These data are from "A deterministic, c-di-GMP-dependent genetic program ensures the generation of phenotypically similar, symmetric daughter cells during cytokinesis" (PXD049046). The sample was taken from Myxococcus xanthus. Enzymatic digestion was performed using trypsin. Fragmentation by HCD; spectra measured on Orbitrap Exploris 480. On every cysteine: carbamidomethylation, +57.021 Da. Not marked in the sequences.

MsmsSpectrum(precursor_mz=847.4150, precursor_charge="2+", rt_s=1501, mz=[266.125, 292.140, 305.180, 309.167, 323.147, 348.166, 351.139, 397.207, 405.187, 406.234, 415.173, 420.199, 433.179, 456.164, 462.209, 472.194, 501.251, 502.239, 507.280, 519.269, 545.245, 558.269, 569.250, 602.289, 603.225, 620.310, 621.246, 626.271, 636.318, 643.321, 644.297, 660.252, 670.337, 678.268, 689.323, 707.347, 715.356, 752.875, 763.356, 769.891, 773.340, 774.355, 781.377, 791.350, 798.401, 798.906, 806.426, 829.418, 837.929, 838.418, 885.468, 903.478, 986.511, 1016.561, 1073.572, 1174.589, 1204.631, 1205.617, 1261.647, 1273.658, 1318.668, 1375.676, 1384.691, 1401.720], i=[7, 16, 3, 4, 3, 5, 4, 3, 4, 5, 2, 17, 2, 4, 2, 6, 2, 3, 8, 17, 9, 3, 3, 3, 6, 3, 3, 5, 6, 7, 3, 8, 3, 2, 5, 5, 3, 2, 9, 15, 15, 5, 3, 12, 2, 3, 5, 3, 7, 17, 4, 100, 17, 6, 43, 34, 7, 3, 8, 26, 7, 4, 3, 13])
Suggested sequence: FGGGGGGMGLPGLETTASK (0.99)
Elemental formula: C72H116N20O25S | Precursor mass error: +0.8 ppm | Intensity explained: 52% | Cleavages seen: 12 of 18 | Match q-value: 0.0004 | Specificity: one end was not made by the enzyme | Order not shown by the fragments: F1-G4, G12-L13, A17-K19
Ion assignments:
903.478,y9
1073.572,y11
838.418,precursor-H2O++
773.340,b10-H2O
791.350,b10
763.356,a10
507.280,y5
660.252,b9-H2O
1261.647,y13
1204.631,y12
1318.668,y14
603.225,b8-H2O
1016.561,y10
636.318,y6
472.194,b7-H2O
406.234,y4
806.426,y8
885.468,y9-H2O
405.187,a6
1375.676,y15
305.180,y3
621.246,b8
397.207,int(PGLE)
678.268,b9
415.173,b6-H2O
433.179,b6